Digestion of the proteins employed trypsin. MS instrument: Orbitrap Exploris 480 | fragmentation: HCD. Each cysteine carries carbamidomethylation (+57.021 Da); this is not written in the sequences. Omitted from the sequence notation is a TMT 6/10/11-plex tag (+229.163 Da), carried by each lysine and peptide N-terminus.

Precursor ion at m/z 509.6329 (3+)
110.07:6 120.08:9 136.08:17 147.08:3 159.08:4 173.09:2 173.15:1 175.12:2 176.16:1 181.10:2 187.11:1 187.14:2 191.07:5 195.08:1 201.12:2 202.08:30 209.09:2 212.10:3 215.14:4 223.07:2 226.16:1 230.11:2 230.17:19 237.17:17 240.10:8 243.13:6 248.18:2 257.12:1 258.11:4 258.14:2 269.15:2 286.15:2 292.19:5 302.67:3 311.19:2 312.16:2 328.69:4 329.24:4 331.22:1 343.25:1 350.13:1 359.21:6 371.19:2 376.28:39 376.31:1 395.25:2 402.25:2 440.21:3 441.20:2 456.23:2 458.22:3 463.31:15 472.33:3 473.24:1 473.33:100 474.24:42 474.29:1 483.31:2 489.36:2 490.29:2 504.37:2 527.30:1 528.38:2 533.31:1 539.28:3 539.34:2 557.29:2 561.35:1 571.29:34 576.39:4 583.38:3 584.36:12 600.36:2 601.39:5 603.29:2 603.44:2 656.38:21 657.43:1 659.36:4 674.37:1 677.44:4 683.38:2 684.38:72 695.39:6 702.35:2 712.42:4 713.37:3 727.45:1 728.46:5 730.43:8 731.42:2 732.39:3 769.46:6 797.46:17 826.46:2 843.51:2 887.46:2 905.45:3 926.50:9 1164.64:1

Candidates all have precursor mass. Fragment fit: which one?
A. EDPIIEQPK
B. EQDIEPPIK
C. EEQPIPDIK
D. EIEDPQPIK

Option A.

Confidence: 99%
Annotated peaks: {"215.14": "int. IE-CO", "230.11": "int. EQ-CO", "230.17": "cleaved tag", "237.17": "y2^2", "240.10": "int. EQ-H2O", "243.13": "int. IE", "258.11": "int. EQ", "331.22": "a1", "359.21": "b1", "371.19": "int. IEQ", "376.28": "y1", "456.23": "b2-H2O", "473.33": "y2", "474.24": "b2", "571.29": "b3", "583.38": "y3-H2O", "584.36": "y3-NH3", "601.39": "y3", "656.38": "a4", "684.38": "b4", "712.42": "y4-H2O", "730.43": "y4", "769.46": "a5", "797.46": "b5", "843.51": "y5", "926.50": "b6"}